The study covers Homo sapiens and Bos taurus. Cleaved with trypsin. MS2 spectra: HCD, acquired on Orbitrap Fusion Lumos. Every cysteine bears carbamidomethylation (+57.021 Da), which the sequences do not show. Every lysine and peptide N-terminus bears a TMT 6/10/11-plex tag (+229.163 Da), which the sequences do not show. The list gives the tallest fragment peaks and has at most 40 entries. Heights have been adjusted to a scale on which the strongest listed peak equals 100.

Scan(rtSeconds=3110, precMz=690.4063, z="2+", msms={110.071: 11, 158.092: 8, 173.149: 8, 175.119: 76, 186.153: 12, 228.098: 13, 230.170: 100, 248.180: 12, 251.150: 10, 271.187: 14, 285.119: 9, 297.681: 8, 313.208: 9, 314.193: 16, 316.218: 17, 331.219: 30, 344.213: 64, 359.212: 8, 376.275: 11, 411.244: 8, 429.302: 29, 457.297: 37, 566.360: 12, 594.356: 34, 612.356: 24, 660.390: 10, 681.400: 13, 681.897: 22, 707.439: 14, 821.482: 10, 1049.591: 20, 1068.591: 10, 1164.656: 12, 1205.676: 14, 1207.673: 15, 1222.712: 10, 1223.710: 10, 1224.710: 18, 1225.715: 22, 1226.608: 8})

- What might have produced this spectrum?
  NIHLNLDRR, probability 99%

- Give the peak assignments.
  230.17	intact tag
175.12	y1
344.21	b1
457.30	b2
594.36	b3
331.22	y2
429.30	a2
681.90	p-NH3 2+
1049.59	b7
316.22	a1
314.19	y2-NH3
707.44	b4
681.40	p-H2O 2+
566.36	a3
110.07	H immonium
251.15	int. IH
821.48	b5
313.21	y2-H2O
158.09	y1-NH3
411.24	b5 2+

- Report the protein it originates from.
  RNA-binding protein 8A (RBM8A, Q9Y5S9, Homo sapiens), residues 101 to 109; number of other genes with the same peptide: 1.